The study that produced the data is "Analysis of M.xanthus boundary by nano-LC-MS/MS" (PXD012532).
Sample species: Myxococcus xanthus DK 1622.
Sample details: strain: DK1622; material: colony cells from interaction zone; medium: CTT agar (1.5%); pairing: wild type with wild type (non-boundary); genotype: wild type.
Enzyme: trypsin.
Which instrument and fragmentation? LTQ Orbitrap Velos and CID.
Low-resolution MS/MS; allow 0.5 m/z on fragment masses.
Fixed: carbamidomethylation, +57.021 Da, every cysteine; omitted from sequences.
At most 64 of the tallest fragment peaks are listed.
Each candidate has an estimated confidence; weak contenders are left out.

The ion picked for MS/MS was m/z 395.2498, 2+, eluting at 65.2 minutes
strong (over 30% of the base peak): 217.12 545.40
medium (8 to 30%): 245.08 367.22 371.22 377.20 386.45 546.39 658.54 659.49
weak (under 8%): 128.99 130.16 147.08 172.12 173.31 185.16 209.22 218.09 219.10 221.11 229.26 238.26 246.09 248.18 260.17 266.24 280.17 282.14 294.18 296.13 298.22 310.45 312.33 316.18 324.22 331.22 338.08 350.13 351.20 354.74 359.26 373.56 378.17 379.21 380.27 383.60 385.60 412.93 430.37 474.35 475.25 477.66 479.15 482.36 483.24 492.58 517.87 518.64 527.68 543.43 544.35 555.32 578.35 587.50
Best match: MLALTIK
Probability correct: 95%
Modified residues: none
Intensity explained: 59%
Cleavages seen: 5 of 6
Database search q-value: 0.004
Protein's organism: Myxococcus xanthus
Measured neutral mass: 788.485 Da
Residues the ladder does not order: L4-T5
Peak labels:
m/z 545.40: y5
m/z 217.12: a2
m/z 245.08: b2
m/z 658.54: y6
m/z 546.39: y5 13C
m/z 386.45: p-H2O²⁺
m/z 659.49: y6 13C
m/z 147.08: y1
m/z 474.35: y4
m/z 316.18: b3
m/z 130.16: y1-NH3
m/z 260.17: y2
m/z 298.22: b3-H2O